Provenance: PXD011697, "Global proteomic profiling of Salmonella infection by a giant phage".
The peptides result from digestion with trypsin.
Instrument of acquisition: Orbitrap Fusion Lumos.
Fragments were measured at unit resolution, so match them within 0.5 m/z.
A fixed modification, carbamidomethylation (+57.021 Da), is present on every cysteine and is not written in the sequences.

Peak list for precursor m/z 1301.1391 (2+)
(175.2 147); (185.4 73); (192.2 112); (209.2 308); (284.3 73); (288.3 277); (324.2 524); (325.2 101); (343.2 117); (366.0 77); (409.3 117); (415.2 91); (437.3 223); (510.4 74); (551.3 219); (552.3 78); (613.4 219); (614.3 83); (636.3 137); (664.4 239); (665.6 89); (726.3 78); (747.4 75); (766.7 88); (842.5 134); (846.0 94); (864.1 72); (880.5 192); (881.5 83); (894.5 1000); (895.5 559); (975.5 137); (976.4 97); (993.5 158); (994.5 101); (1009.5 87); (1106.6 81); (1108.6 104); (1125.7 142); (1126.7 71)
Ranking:
1) AHDINLTDLLEEEVDPALGN[-17.0265]GGLGR - 0.65
2) something else - 0.35
Neutral mass: 2600.264 Da
Fragment ions: 175.2 y1; 209.2 b2; 324.2 b3; 409.3 a4; 437.3 b4; 551.3 b5; 552.3 b5 13C; 613.4 y7; 614.3 y7 13C; 636.3 a6; 664.4 b6; 665.6 b6 13C; 726.3 y8; 747.4 b7-H2O; 880.5 b8; 881.5 b8 13C; 894.5 y10; 895.5 y10 13C; 975.5 b9-H2O; 993.5 b9; 994.5 b9 13C; 1009.5 y11; 1106.6 b10; 1108.6 y12